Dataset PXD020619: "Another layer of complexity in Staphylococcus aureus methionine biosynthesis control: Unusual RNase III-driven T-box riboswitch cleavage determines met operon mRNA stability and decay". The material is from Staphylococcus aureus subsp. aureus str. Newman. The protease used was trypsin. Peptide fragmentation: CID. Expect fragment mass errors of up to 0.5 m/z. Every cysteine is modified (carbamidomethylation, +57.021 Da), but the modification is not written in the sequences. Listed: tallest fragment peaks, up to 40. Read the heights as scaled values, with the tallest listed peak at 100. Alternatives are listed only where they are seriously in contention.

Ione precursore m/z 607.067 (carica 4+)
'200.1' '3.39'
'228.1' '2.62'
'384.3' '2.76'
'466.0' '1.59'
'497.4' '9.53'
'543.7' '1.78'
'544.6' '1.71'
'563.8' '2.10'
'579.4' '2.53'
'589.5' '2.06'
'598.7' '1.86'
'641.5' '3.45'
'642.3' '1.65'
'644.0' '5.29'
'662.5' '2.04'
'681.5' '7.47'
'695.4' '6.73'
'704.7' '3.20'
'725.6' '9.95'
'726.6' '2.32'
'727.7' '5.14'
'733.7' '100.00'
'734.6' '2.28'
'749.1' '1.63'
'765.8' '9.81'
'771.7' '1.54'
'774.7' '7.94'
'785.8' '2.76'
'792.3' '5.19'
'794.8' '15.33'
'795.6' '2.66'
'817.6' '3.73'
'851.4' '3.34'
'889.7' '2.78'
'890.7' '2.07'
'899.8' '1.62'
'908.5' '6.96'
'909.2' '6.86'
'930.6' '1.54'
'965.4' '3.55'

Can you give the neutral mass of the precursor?
First m/z − 1.00728, then × 4: 2424.239 Da.

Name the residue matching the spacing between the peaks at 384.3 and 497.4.
With a residue mass of 113.1, leucine or isoleucine (L/I) matches the gap of 113.1.

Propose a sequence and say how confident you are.
NIDGSKDISDVTKDVIDILDHL
Est. probability: 99%

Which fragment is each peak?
[(384.3, "y3"), (497.4, "y4"), (725.6, "y6"), (792.3, "y14++"), (733.7, "y20+++"), (228.1, "b2"), (930.6, "b9"), (794.8, "b15++"), (908.5, "b17++"), (965.4, "b18++"), (765.8, "b21+++ or y21-NH3+++"), (726.6, "y6 M+1")]

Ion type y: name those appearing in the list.
y3, y4, y6, y14 and y20.

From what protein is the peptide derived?
Adenylate kinase (adk, P65201), residues 194 to 215.